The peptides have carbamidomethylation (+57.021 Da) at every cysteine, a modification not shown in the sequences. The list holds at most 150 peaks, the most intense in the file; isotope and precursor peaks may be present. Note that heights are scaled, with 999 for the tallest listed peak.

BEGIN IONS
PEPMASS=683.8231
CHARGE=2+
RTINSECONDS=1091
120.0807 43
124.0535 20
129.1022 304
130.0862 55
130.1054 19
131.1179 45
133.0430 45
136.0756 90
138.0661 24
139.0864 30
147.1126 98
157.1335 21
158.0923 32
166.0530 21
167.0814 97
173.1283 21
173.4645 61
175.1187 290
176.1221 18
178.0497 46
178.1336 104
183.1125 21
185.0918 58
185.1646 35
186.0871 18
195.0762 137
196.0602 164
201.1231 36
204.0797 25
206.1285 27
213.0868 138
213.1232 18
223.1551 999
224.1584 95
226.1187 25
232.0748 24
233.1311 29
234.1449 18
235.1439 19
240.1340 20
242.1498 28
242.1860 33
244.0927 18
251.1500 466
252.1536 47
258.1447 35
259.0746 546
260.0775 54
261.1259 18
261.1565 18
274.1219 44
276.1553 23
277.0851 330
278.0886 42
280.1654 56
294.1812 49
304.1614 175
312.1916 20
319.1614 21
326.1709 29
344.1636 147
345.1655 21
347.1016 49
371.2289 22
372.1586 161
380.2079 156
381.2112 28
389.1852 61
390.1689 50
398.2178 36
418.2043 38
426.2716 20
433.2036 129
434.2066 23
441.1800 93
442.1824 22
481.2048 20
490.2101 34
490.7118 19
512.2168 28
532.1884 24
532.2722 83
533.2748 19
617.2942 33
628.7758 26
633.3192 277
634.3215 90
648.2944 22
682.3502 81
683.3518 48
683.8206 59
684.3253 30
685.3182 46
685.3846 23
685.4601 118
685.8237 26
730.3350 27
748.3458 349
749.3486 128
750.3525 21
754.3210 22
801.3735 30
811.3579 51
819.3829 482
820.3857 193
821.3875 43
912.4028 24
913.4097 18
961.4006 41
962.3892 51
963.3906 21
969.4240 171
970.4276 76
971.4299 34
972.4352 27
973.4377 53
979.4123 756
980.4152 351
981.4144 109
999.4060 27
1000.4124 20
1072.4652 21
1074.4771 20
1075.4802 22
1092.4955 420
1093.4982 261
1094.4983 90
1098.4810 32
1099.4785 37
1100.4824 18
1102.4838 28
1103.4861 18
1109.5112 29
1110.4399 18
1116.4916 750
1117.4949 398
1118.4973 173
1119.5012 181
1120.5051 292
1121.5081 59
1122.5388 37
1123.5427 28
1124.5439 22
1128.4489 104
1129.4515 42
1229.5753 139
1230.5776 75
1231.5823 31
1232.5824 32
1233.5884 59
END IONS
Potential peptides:
1. HIFGTYTEQDR - high, 99%
Modifications: none; Formula: C60H87N17O20; Theoretical neutral mass: 1365.6313 Da; Share of listed intensity explained: 33%; Bond coverage: 8 of 10; Precursor neutral mass: 1365.632 Da
Fragment ions: 175.1187 y1, 418.2043 y3, 648.2944 y5, 811.3579 y6, 912.4028 y7, 969.4240 y8, 1116.4916 y9, 1229.5753 y10, 251.1500 b2, 398.2178 b3, 158.0923 y1-NH3, 1098.4810 y9-H2O, 380.2079 b3-H2O, 223.1551 a2, 683.8206 precursor++, 120.0807 F immonium, 136.0756 Y immonium, 176.1221 y1 iso1, 224.1584 a2 iso1, 252.1536 b2 iso1, 381.2112 b3-H2O iso1, 684.3253 precursor++ iso1, 913.4097 y7 iso1, 970.4276 y8 iso1, 971.4299 y8 iso2, 972.4352 y8 iso3, 1099.4785 y9-H2O iso1, 1100.4824 y9-H2O iso2, 1117.4949 y9 iso1, 1118.4973 y9 iso2, 1119.5012 y9 iso3, 1230.5776 y10 iso1, 1231.5823 y10 iso2, 1232.5824 y10 iso3
Likely interfering peptide: EM(ox)ICADTVEER, charge 2, m/z 684.79; its peaks: 277.0851 b2, 304.1614 y2, 390.1689 b3, 433.2036 y3, 532.2722 y4, 633.3192 y5, 748.3458 y6, 819.3829 y7, 979.4123 y8, 1092.4955 y9

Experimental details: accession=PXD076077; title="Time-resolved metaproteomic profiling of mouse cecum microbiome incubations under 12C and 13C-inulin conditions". The sample was digested using trypsin. Instrument used: Orbitrap Fusion. Fragmentation used: HCD.